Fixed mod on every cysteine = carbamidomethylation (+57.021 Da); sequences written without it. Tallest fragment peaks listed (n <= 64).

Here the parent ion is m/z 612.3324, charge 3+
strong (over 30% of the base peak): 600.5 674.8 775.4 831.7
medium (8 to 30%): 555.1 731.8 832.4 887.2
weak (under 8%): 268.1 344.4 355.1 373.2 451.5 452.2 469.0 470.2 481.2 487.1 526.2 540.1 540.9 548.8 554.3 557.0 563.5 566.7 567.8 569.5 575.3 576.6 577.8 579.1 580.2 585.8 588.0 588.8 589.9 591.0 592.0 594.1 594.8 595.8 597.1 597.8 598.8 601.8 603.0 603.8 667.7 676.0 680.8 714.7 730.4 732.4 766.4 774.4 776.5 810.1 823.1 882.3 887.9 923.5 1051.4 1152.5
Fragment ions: y9++ 526.2, y10 +T 1152.5, y12++ +PV 674.8, y13++ +N 731.8, y14++ +S 775.4, y15++ +I 831.7, y15+++ 555.1, b4 373.2, b5 +N 487.1, b12++ 577.8, b3-H2O 268.1
Ranked matches:
- ATISNPVTGALETVHYR(+6.02) 99%
Modifications: a heavy SILAC label on R17 | Intensity explained: 63% | Bonds covered: 7 of 16 | Protein: Prolyl 4-hydroxylase subunit alpha-1 (P4ha1, Q60715) | Stretches of unproven order: A1-T2, P6-V7, G9-E12, T13-R17

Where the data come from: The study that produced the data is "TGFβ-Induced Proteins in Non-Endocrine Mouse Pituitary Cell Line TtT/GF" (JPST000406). Species sampled: Mus musculus. Conditions of this sample: strain: TtT/GF; material: cultured cells; silac mix: vehicle (light) and SB431542 TGFβ receptor I inhibitor (heavy); fraction: fraction 16. The protease used was trypsin. Which instrument? LTQ Orbitrap. The fragment scans are low resolution (about ±0.5 m/z).